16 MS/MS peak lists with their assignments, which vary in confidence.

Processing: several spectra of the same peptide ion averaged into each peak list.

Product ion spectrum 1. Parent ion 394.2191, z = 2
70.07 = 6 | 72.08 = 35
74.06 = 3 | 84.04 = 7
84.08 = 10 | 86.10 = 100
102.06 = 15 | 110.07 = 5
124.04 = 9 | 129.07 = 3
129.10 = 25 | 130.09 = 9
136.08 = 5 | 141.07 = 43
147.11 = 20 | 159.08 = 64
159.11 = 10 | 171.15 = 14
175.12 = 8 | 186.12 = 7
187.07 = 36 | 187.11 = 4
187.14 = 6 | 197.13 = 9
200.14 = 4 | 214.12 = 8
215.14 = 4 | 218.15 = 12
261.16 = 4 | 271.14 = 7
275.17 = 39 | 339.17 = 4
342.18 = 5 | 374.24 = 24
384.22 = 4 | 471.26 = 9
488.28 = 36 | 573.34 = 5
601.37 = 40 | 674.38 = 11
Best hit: GEINVGAK
Chance of being right: 0.99
Theoretical neutral mass: 786.4236 Da
Intensity explained: 78%
Annotation: y1 (147.11), y2 (218.15), y3 (275.17), y4 (374.24), y5 (488.28), y6 (601.37), b2 (187.07), y1-H2O (129.10), y1-NH3 (130.09), y2-H2O (200.14), y5-NH3 (471.26), a2 (159.08), internal-GA (129.07), internal-NV-CO (186.12), internal-NV (214.12), internal-NVG (271.14), internal-NVGA (342.18), internal-INVG (384.22), imm(V) (72.08), imm(E-H2O) (84.04), imm(K-NH3) (84.08), imm(L/I) (86.10), imm(E) (102.06)

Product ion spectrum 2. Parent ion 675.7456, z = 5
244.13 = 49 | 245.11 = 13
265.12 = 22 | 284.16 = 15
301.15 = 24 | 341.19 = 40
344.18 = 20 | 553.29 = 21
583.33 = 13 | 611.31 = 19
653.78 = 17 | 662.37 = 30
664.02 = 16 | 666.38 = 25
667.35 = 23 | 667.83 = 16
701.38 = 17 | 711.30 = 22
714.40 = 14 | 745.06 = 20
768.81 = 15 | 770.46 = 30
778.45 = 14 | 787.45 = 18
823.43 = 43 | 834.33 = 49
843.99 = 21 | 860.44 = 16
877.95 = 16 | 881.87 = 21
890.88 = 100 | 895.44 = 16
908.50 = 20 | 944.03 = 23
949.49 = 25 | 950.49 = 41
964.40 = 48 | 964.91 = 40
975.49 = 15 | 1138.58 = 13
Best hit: E(pyro)YPALLAAWEM(ox)LSQKPDLVFVDGHGISHPR
Chance of being right: 0.60
Competing matches: none of these, 0.40
Annotation: y6 (666.38), y8 (860.44), y9 (975.49), y11 2+ (611.31), y15 2+ (823.43), y19 3+ (701.38)

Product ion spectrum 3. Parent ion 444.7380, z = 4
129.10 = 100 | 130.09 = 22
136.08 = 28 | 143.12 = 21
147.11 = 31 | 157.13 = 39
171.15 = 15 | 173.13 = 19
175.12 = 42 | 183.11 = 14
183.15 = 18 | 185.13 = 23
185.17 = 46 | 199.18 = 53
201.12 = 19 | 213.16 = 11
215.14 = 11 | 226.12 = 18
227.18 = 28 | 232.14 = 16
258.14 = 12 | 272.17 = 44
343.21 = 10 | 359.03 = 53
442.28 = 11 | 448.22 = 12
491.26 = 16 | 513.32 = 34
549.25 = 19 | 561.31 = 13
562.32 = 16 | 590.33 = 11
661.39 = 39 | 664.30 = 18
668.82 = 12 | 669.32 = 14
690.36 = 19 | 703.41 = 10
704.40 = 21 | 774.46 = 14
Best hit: FSQQGHASVLAHPQLR
Chance of being right: 0.60
Competing matches: IFVDEGPSMKRIMPR, 0.10; none of these, 0.30
Another sequence also explains some of the peaks.
Annotation (top candidate): y1 (175.12), y4 (513.32), y6-NH3 (704.40)

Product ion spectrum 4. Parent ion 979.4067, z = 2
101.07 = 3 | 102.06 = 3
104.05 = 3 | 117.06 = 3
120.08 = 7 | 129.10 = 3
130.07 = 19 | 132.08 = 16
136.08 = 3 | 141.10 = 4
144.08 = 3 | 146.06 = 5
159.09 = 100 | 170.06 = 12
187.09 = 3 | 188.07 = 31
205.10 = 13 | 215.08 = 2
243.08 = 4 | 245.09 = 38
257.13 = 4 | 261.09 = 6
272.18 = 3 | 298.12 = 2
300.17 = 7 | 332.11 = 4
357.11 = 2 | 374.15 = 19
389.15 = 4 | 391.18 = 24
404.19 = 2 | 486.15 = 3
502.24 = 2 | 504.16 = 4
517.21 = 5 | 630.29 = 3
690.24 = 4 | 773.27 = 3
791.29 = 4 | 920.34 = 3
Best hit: GDSDEWTFGAQMEIWW
Chance of being right: 0.90
Theoretical neutral mass: 1956.7989 Da
Intensity explained: 56%
Annotation: y1 (205.10), y2 (391.18), b5 (504.16), b6 (690.24), b7 (791.29), y1-H2O (187.09), b4-H2O (357.11), b5-H2O (486.15), b7-H2O (773.27), b8-H2O (920.34), internal-ME-H2O (243.08), internal-GAQ (257.13), internal-ME (261.09), internal-IW-CO (272.18), internal-IW (300.17), internal-SDE (332.11), internal-QME (389.15), internal-FGAQ (404.19), internal-QMEI (502.24), imm(Q) (101.07), imm(E) (102.06), imm(M) (104.05), imm(F) (120.08), imm(W) (159.09)

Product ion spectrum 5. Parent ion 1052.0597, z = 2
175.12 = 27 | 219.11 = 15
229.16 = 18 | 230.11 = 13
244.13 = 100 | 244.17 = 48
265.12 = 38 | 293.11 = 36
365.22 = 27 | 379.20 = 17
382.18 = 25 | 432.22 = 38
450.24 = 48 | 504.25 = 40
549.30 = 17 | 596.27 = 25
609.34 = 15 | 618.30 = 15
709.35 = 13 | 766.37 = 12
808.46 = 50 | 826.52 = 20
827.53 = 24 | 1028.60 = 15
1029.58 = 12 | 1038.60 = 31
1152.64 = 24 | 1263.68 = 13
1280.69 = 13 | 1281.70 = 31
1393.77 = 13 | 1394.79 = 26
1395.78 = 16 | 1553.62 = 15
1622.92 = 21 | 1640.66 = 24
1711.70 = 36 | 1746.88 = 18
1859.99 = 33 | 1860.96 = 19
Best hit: FAYVDILQN(deam)PDIRAELPK
Chance of being right: 0.85
Competing matches: FAYVDILQ(deam)NPDIRAELPK, 0.15
Too few site-determining ions to place the modification firmly.
Theoretical neutral mass: 2102.1048 Da
Intensity explained: 32%
Annotation (top candidate): y2 (244.17), y7 (826.52), y9 (1038.60), y11 (1281.70), y12 (1394.79), y14 (1622.92), b2 (219.11), b3 (382.18), b5 (596.27), b6 (709.35), b15 (1746.88), b16 (1859.99), y11-H2O (1263.68), y12 13C (1395.78)

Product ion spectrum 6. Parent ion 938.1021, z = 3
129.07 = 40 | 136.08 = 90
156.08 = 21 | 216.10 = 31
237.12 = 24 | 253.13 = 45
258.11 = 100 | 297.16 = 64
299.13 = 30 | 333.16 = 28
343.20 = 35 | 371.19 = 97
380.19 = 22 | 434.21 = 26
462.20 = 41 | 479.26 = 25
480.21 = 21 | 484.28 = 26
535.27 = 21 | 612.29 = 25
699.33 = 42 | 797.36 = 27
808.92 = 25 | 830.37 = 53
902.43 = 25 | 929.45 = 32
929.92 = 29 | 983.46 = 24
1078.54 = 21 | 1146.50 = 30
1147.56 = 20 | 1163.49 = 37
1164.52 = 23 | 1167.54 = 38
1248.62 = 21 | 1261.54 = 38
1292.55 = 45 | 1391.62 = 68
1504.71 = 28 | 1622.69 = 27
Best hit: GGTYTPAQTVTLGDETYQVMSAC(cam)KPH
Chance of being right: 0.90
Theoretical neutral mass: 2811.2844 Da
Intensity explained: 34%
Annotation: y1 (156.08), y2 (253.13), y5 (612.29), y6 (699.33), y7 (830.37), y8 (929.45), y14 (1622.69), b3 (216.10), b5 (480.21), b5-H2O (462.20), internal-PAQ (297.16), imm(Y) (136.08)

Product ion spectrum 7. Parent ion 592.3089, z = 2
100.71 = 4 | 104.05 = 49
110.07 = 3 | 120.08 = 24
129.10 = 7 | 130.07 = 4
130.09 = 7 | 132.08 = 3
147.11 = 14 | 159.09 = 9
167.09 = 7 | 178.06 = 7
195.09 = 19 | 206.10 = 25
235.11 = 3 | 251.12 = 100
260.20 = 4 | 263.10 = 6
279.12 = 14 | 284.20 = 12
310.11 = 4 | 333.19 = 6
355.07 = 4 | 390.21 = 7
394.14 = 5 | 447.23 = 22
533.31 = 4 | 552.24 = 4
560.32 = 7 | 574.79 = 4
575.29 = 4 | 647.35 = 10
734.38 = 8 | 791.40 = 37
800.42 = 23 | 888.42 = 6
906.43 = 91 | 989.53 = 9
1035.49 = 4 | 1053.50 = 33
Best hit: GHDELVSWLK
Chance of being right: 0.99
Theoretical neutral mass: 1182.6033 Da
Intensity explained: 15%
Annotation: y1 (147.11), y2 (260.20), y4 (533.31), y8 (989.53), b2 (195.09), b3 (310.11), b5 (552.24), y1-H2O (129.10), y1-NH3 (130.09), a2 (167.09), imm(H) (110.07), imm(W) (159.09)

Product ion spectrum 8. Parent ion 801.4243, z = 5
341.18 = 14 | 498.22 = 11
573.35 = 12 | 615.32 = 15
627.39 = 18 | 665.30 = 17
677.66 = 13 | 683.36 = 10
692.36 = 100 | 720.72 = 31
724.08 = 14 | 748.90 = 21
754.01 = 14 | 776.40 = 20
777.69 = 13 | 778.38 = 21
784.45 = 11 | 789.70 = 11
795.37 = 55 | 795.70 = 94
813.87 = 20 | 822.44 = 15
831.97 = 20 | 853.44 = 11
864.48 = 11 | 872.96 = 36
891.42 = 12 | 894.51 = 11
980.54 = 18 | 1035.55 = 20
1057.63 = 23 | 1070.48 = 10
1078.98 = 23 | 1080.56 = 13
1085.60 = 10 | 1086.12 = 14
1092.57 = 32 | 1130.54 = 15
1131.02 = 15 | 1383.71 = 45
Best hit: GDHNQLISSIKDKLLPLGDDVTFIPGHGPLSTLGYER
Chance of being right: 0.90
Theoretical neutral mass: 4002.0851 Da
Intensity explained: 46%
Annotation: y9 (1035.55), y10 (1092.57), y11 2+ (615.32), y13 (1383.71), y13 2+ (692.36), y14 2+ (748.90), y15 2+ (822.44), y16 2+ (872.96), b6 (665.30), b7 (778.38), b15 2+ (831.97), b20 2+ (1080.56), b20 3+ (720.72), y13-H2O 2+ (683.36), internal-PLGDD (498.22)

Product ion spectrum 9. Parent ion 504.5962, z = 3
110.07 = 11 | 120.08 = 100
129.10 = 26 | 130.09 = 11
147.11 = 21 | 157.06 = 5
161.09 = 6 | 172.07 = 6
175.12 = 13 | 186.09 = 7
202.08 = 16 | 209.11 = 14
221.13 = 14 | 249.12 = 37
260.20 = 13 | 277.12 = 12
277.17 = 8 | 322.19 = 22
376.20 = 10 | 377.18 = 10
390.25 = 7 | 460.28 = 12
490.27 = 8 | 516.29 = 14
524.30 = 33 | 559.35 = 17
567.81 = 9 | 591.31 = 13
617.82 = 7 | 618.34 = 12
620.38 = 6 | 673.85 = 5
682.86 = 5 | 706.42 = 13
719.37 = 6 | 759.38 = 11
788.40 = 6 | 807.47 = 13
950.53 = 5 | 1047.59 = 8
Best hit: FETSPSDKAAAFIK
Chance of being right: 0.99
Theoretical neutral mass: 1510.7668 Da
Intensity explained: 53%
Annotation: y1 (147.11), y2 (260.20), y6 (620.38), y9 (950.53), y10 (1047.59), y10 2+ (524.30), y11 2+ (567.81), y12 2+ (618.34), y13 2+ (682.86), b2 (277.12), y1-H2O (129.10), y1-NH3 (130.09), y13-H2O 2+ (673.85), a2 (249.12), imm(F) (120.08)

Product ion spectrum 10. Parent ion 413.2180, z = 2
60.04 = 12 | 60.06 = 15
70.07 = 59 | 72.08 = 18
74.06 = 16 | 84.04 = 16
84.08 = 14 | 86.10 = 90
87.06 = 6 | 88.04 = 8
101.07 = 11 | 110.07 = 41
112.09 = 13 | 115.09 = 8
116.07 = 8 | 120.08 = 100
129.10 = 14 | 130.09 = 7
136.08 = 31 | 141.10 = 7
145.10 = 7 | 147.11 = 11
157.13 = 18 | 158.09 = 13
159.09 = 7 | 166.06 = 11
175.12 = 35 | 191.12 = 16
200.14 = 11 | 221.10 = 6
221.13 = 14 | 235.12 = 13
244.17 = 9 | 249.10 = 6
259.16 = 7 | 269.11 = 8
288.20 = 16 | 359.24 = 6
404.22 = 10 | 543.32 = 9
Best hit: FATM(ox)LAR
Chance of being right: 0.90
Theoretical neutral mass: 824.4215 Da
Intensity explained: 42%
Annotation: y1 (175.12), y3 (359.24), y1-NH3 (158.09), y5-CH4SO (543.32), a2 (191.12), prec-H2O 2+ (404.22), imm(T) (74.06), imm(L/I) (86.10), imm(R-NH3) (112.09), imm(F) (120.08)

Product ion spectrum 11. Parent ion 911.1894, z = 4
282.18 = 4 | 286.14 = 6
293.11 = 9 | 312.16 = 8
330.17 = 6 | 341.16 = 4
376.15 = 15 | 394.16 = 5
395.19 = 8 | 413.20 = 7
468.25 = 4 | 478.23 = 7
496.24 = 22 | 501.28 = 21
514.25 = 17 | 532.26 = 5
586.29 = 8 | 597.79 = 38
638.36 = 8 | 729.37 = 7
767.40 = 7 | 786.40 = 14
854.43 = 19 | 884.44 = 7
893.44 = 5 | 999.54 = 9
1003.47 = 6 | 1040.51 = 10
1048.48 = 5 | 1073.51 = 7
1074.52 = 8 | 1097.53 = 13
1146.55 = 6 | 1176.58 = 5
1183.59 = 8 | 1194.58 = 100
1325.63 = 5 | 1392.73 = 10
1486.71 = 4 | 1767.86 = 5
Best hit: EVTTTPLAADDWKGVEPIYETMPGWSESTFGVK
Chance of being right: 0.90
Theoretical neutral mass: 3640.7283 Da
Intensity explained: 64%
Annotation: y6 (638.36), y7 (767.40), y8 (854.43), y9 (1040.51), y10 (1097.53), y11 (1194.58), y11 2+ (597.79), y12 (1325.63), b3 (330.17), b5 (532.26), y11-H2O (1176.58), b3-H2O (312.16), b4-H2O (413.20), b5-H2O (514.25), internal-PLA (282.18), internal-GVE (286.14), internal-YE (293.11), internal-PGW (341.16), internal-YET-H2O (376.15), internal-YET (394.16), internal-PLAAD (468.25)

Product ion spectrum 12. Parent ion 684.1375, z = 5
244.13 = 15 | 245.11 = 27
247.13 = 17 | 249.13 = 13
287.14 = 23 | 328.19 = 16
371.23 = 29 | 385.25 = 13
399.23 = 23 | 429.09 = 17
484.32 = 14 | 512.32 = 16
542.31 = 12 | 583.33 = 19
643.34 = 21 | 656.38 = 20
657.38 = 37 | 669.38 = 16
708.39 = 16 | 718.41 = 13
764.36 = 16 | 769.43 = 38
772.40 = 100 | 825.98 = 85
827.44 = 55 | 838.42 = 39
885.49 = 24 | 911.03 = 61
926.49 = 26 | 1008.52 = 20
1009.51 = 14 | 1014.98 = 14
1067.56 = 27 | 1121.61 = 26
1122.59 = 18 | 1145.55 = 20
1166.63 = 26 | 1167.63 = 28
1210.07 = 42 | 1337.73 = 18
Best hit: FTEGAFKDWGYQLAREEFGGELIDGGPWLK
Chance of being right: 0.60
Competing matches: none of these, 0.40
Annotation: y6 (657.38), y7 (772.40), y8 (885.49), b2 (249.13), b17 2+ (1014.98), b20 2+ (1145.55), b21 2+ (1210.07), y5-NH3 (583.33), y11-H2O (1166.63), y11-NH3 (1167.63), b7-NH3 (764.36), internal-LIDG (399.23)

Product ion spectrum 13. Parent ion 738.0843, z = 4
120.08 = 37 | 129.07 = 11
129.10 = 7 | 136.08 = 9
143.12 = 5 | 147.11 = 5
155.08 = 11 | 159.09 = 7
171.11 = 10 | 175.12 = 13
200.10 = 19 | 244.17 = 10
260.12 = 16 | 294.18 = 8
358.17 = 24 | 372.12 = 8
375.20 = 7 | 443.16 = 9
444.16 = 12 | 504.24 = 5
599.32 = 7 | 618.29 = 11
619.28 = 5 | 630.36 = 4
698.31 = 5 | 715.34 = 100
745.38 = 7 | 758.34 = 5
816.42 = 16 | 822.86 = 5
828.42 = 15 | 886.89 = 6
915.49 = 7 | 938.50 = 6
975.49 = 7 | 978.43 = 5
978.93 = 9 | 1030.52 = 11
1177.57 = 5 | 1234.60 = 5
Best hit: GAAMGC(cam)SNPHPHGQIWAN(deam)SFLPNEAER
Chance of being right: 0.85
Competing matches: none of these, 0.15
Theoretical neutral mass: 2948.3082 Da
Intensity explained: 59%
Annotation: y1 (175.12), y3 (375.20), y4 (504.24), y5 (618.29), y6 (715.34), y6 2+ (358.17), y7 (828.42), y8 (975.49), b2 (129.07), b3 (200.10), b17 2+ (886.89), y6-NH3 (698.31), b19-H2O 2+ (978.93), imm(F) (120.08), imm(W) (159.09), y5 13C (619.28)

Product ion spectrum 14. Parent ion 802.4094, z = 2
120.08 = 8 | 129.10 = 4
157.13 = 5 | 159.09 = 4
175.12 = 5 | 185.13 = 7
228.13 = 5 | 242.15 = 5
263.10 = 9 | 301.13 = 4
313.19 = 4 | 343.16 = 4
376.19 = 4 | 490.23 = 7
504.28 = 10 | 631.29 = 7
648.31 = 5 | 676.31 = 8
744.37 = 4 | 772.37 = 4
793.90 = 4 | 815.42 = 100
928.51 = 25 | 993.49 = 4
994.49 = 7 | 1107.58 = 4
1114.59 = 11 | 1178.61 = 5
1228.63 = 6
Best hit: FDLNWIPVDSIER
Chance of being right: 0.99
Theoretical neutral mass: 1602.8042 Da
Intensity explained: 80%
Annotation: y1 (175.12), y4 (504.28), y7 (815.42), y8 (928.51), y9 (1114.59), y10 (1228.63), b2 (263.10), b3 (376.19), b4 (490.23), b5 (676.31), b6-NH3 (772.37), a5 (648.31), prec-NH3 2+ (793.90), internal-LN (228.13), internal-NW (301.13), internal-DLN (343.16), imm(F) (120.08), imm(W) (159.09)

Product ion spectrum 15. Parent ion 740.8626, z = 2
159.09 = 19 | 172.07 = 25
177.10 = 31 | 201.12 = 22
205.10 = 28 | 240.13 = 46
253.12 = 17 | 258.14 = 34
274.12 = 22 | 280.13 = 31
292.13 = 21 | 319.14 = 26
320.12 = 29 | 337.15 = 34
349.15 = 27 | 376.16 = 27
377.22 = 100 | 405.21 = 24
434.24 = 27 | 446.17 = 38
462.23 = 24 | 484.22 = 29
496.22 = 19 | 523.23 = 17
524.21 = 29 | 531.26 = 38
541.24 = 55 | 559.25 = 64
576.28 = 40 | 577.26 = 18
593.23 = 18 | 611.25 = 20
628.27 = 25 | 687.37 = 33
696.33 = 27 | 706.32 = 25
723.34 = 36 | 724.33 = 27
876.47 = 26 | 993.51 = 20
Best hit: GFEGVDPQPLHER
Chance of being right: 0.60
Competing matches: none of these, 0.40
Annotation: y7 (876.47), b2 (205.10), a2 (177.10)

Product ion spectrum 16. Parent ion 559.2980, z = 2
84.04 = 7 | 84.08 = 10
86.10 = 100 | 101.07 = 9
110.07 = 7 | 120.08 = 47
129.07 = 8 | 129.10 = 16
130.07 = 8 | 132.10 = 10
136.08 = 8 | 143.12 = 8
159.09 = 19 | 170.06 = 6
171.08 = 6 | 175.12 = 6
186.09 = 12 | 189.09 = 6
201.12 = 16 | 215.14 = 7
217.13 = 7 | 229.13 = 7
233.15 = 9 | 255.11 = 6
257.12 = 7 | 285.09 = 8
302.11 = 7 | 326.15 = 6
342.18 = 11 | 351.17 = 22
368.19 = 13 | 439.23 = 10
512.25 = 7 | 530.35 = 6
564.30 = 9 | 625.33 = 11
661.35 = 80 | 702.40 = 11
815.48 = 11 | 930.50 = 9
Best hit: GAGASIPPFSTL
Chance of being right: 0.99
Theoretical neutral mass: 1116.5815 Da
Intensity explained: 63%
Annotation: y1 (132.10), y2 (233.15), y5 (564.30), y6 (661.35), b2 (129.07), b3 (186.09), b4 (257.12), y2-H2O (215.14), b5-H2O (326.15), b6-H2O (439.23), a2 (101.07), a4 (229.13), internal-ST-H2O (171.08), internal-ST (189.09), internal-SI (201.12), internal-PPF (342.18), imm(L/I) (86.10), imm(F) (120.08)

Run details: The sample was sourced from Escherichia coli. The spectra were recorded with HCD fragmentation.